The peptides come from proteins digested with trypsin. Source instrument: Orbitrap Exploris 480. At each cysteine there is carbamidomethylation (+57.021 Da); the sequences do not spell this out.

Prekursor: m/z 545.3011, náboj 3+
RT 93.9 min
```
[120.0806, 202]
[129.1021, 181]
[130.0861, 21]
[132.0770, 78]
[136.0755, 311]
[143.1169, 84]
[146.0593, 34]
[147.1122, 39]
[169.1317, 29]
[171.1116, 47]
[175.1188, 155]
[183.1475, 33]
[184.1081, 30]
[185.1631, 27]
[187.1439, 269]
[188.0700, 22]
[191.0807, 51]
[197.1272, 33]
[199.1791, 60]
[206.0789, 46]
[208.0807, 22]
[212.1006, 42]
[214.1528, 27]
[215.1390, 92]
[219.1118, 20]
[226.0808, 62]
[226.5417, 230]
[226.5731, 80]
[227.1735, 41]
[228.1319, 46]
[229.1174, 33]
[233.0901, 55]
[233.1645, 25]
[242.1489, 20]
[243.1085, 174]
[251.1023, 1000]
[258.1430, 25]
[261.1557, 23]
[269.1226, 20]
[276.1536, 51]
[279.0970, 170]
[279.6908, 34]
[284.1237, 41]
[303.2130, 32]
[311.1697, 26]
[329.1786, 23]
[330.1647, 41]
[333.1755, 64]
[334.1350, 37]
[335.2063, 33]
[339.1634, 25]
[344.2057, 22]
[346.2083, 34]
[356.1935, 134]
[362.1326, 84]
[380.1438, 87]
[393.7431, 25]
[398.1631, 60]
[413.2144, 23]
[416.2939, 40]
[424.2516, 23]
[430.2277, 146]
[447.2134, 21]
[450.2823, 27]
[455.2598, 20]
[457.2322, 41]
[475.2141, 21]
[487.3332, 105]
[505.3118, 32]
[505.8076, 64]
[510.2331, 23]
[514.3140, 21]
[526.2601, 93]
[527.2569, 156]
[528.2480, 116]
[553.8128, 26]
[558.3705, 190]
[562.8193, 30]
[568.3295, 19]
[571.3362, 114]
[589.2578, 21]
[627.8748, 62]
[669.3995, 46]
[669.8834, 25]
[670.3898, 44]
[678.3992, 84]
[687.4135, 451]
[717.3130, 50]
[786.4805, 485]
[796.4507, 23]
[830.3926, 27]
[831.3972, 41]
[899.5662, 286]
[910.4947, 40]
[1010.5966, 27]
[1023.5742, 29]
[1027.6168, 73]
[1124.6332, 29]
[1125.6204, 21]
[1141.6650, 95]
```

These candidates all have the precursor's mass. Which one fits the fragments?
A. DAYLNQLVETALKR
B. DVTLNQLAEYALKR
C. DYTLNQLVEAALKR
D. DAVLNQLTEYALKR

Which one? C, DYTLNQLVEAALKR. Matches (b and y ions) = 4 for A, 4 for B, 20 for C and 4 for D.

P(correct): 0.99
Assigned peaks: 251.1023 is a2 | 786.4805 is y7 | 687.4135 is y6 | 136.0755 is imm(Y) | 899.5662 is y8 | 187.1439 is internal TL-CO | 558.3705 is y5 | 243.1085 is internal NQ | 279.0970 is b2 | 175.1188 is y1 | 356.1935 is internal LNQ | 571.3362 is y10++ | 487.3332 is y4 | 1141.6650 is y10 | 215.1390 is internal TL | 380.1438 is b3 | 362.1326 is b3-H2O | 678.3992 is y12++ | 1027.6168 is y9 | 505.8076 is y9-NH3++ | 627.8748 is y11++ | 717.3130 is b6-H2O | 669.3995 is y6-H2O | 228.1319 is internal LN | 670.3898 is y6-NH3 | 416.2939 is y3 | 279.6908 is y5++ | 197.1272 is internal TL-H2O | 229.1174 is internal VE | 335.2063 is y6-H2O++ | 303.2130 is y2 | 505.3118 is y9-H2O++ | 562.8193 is y10-NH3++ | 1124.6332 is y10-NH3 | 1010.5966 is y9-NH3 | 450.2823 is y8++ | 830.3926 is b7-H2O | 214.1528 is internal QL-CO | 311.1697 is internal TLN-H2O | 669.8834 is y12-NH3++ | 393.7431 is y7++ | 329.1786 is internal TLN | 344.2057 is y6++ | 514.3140 is y9++ | 589.2578 is b5-H2O | 475.2141 is b4-H2O | 455.2598 is internal NQLV | 242.1489 is internal QL